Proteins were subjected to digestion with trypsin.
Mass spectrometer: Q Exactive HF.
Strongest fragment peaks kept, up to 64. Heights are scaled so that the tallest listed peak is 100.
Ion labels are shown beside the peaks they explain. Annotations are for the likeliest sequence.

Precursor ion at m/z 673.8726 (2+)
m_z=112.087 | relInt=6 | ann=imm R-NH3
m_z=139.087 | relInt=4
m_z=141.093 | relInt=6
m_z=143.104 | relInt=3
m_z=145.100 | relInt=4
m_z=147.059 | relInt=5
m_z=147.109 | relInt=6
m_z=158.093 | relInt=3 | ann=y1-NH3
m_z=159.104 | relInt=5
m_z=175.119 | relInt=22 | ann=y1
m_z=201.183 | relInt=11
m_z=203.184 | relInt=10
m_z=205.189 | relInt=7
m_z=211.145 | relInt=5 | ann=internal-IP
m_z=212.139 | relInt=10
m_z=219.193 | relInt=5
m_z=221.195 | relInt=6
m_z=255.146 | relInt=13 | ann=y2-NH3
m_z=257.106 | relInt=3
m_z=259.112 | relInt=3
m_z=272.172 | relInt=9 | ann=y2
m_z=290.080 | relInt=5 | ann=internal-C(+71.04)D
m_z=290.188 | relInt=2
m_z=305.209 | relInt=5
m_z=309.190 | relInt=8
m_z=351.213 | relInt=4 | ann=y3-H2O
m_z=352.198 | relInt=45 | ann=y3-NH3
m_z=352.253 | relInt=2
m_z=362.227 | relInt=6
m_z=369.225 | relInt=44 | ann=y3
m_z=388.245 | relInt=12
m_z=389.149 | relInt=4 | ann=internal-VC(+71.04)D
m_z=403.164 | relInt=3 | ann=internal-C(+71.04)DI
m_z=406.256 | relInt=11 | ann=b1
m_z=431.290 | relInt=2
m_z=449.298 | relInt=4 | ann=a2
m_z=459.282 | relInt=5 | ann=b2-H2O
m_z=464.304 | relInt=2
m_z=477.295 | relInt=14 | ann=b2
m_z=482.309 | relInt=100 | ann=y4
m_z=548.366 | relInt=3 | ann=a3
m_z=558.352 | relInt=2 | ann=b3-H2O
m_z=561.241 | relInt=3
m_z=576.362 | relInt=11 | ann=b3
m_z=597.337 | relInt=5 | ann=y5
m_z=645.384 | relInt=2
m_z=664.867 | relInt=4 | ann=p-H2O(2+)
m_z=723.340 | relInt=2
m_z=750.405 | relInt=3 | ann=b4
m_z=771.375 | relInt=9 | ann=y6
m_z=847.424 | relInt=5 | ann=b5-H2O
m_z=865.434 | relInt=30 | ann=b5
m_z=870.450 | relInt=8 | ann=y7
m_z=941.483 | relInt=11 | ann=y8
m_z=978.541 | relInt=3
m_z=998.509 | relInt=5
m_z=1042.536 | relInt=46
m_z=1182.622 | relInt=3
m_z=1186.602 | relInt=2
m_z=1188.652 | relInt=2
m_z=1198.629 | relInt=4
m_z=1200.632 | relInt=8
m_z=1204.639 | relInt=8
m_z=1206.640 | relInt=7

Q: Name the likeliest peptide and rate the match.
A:
- (+304.21)-TAVC(+71.04)DIPPR - 90%

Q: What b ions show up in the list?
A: b1, b2, b3, b4 and b5.

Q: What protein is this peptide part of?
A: Tubulin beta chain (TUBB4B, A0A452FM11), residues 351 to 359 (other genes whose proteins hold it: 5).

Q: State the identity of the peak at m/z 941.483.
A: Peak at m/z 941.483, assigned y8: the last 8 residues (AVCDIPPR), charge 1+.

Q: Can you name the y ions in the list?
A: y1, y2, y3, y4, y5, y6, y7 and y8.